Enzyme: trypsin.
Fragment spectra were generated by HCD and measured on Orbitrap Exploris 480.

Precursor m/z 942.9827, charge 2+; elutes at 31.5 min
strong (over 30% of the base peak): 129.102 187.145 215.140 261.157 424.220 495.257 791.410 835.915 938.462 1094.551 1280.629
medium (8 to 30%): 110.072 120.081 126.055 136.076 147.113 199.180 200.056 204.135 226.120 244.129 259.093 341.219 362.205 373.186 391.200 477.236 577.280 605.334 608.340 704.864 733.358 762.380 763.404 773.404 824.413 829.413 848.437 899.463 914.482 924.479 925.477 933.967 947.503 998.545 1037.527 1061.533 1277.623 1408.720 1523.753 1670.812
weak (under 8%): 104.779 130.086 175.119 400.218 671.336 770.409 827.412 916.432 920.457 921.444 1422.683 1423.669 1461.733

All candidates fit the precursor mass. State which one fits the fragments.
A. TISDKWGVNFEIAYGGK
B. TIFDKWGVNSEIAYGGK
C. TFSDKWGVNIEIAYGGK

Candidate B: TIFDKWGVNSEIAYGGK.

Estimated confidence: 0.99
Peak labels: y1 at 147.113, y2 at 204.135, y3 at 261.157, y4 at 424.220, y5 at 495.257, y6 at 608.340, y8 at 824.413, y9 at 938.462, y10 at 1037.527, y11 at 1094.551, y12 at 1280.629, y13 at 1408.720, y13²⁺ at 704.864, y14 at 1523.753, y14²⁺ at 762.380, y15 at 1670.812, y15²⁺ at 835.915, b2 at 215.140, b3 at 362.205, b4 at 477.236, b5 at 605.334, b6 at 791.410, b7 at 848.437, b8 at 947.503, b9 at 1061.533, b11 at 1277.623, b13 at 1461.733, y1-H2O at 129.102, y1-NH3 at 130.086, y3-NH3 at 244.129, y9-H2O at 920.457, y9-NH3 at 921.444, b6-H2O at 773.404, a2 at 187.145, precursor-H2O²⁺ at 933.967, internal FDK at 391.200, internal FDKW at 577.280, imm(F) at 120.081, imm(Y) at 136.076